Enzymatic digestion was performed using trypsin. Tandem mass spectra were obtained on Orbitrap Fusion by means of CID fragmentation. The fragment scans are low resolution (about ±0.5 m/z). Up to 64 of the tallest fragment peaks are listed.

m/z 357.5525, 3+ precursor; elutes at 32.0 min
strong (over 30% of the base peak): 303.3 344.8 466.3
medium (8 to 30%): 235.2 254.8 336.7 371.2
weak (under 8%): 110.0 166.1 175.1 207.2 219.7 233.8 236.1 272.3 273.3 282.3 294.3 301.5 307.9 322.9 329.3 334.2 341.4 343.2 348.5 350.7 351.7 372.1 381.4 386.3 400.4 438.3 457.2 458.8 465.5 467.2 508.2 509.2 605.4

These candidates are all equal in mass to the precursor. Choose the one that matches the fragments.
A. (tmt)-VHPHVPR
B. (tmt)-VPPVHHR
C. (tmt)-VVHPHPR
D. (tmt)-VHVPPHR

A, sequence (tmt)-VHPHVPR. Ion matches (b and y): 13 for A, 4 for B, 5 for C and 7 for D.

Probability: 99%
What each peak is: 254.8: y4^2; 272.3: y2; 303.3: y5^2; 329.3: b1; 350.7: b4^2; 371.2: y3; 372.1: y3 isotope; 400.4: b5^2; 438.3: a2; 466.3: b2; 467.2: b2 isotope; 508.2: y4; 509.2: y4 isotope; 605.4: y5